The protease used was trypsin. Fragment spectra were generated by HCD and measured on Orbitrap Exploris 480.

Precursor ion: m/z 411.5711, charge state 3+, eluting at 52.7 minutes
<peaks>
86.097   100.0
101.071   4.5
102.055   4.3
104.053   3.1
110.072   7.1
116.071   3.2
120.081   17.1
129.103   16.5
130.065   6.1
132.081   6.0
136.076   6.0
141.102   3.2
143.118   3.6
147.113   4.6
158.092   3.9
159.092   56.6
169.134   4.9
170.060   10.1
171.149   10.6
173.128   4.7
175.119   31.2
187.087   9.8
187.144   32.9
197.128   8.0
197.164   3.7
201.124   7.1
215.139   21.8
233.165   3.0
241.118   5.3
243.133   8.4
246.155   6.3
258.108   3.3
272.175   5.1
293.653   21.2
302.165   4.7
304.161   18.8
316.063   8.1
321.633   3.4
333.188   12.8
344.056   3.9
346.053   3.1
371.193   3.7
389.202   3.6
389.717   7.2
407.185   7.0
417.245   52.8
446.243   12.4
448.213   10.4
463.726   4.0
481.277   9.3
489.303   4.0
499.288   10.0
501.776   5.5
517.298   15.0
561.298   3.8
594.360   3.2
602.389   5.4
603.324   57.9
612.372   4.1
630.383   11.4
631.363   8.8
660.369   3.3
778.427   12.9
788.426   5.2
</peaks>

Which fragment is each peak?
- imm. L/I, 86.10
- imm. E, 102.06
- y1-NH3+, 158.09
- imm. W, 159.09
- internal LS-CO, 173.13
- y1+, 175.12
- internal TL-CO, 187.14
- internal TL-H2O, 197.13
- internal LS, 201.12
- internal TL, 215.14
- internal LE, 243.13
- y4-NH3++, 293.65
- y4++, 302.17
- y2+, 304.16
- internal LSST, 389.20
- y3+, 417.25
- a5+, 489.30
- b5-H2O+, 499.29
- b5+, 517.30
- a6+, 602.39
- y4+, 603.32
- b6-H2O+, 612.37
- b6+, 630.38

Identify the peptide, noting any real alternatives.
KLSSTLWLER - 0.99

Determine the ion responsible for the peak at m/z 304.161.
At m/z 304.161: y2+, corresponding to the last 2 residues (ER), charge 1+.